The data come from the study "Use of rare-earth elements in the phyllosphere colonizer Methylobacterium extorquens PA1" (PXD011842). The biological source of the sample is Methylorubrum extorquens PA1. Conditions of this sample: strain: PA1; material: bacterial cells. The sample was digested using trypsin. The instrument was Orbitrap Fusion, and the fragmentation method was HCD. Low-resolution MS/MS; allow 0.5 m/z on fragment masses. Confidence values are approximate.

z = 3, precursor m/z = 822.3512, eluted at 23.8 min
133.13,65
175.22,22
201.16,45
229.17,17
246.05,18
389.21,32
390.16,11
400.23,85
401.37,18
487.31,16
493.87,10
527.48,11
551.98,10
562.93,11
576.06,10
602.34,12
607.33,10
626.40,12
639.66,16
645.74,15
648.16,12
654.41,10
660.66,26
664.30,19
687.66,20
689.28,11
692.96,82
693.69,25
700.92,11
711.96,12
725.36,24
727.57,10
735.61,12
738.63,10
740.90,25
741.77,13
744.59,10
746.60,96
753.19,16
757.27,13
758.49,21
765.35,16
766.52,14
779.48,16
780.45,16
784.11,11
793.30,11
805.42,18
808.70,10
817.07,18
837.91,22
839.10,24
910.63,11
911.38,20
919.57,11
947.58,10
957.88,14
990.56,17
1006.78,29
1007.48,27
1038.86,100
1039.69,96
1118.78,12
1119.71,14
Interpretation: DIC[+57.0215]PSAM[+15.9949]GYHN[+0.9840]QGHDSYDPKR
ID confidence: about even, 50%
Other contenders: DIC[+57.0215]PSAM[+15.9949]GYHNQ[+0.9840]GHDSYDPKR [about even, 40%]
The fragments leave the site open.
Measured neutral mass: 2464.032 Da
Ions assigned for the first candidate:
175.22 → y1+
201.16 → a2+
229.17 → b2+
389.21 → b3+
390.16 → b3+ isotope
400.23 → y3+
401.37 → y3+ isotope
692.96 → y18+++
746.60 → y19+++
765.35 → y6+
793.30 → b14++
837.91 → y14++
911.38 → y15++
990.56 → y17++
1038.86 → y18++